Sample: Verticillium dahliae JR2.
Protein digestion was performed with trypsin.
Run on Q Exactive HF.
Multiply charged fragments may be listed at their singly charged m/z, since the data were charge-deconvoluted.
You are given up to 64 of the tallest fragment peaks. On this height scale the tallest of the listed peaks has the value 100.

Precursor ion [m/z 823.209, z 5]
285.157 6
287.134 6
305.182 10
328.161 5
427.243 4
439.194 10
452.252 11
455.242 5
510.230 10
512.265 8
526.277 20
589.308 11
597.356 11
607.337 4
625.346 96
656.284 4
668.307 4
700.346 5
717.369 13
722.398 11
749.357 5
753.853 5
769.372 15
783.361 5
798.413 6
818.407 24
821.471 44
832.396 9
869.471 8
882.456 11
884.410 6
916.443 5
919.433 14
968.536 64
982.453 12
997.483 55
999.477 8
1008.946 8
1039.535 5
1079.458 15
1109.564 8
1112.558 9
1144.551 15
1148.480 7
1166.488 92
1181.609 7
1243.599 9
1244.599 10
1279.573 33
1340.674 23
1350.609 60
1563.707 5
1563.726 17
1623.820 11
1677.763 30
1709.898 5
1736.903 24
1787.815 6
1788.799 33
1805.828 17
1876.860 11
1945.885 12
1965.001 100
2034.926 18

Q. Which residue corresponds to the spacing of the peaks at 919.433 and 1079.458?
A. Taking the difference yields 160.025, in agreement with cysteine (C) with carbamidomethylation, residue mass 160.031.

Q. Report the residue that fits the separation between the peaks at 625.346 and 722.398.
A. Gap: 97.052 | Match: proline (P) | Residue mass: 97.053

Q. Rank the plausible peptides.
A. LFGHAVPVFPDDKEAILDLASAQNGGVAISC[+57.0215]SDQHFGTK
Chance of being right: 99%

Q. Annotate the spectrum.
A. 285.157 [internal GGVA]; 287.134 [internal SAQ]; 305.182 [y3]; 328.161 [internal NGGV]; 427.243 [a4]; 452.252 [y4]; 455.242 [b4]; 526.277 [b5]; 589.308 [y5]; 607.337 [b6-H2O]; 625.346 [b6]; 700.346 [y6-NH3]; 717.369 [y6]; 722.398 [b7]; 753.853 [y14++]; 821.471 [b8]; 832.396 [y7]; 919.433 [y8]; 968.536 [b9]; 982.453 [y19++]; 1079.458 [y9]; 1148.480 [y10-H2O]; 1166.488 [y10]; 1279.573 [y11]; 1350.609 [y12]; 1563.726 [y15]; 1623.820 [b15]; 1677.763 [y16]; 1736.903 [b16]; 1787.815 [y17-H2O]; 1788.799 [y17-NH3]; 1805.828 [y17]; 1876.860 [y18]; 1945.885 [y19-H2O]; 1965.001 [b18]; 2034.926 [y20]

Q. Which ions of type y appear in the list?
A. y3, y4, y5, y6, y7, y8, y9, y10, y11, y12, y14, y15, y16, y17, y18, y19 and y20.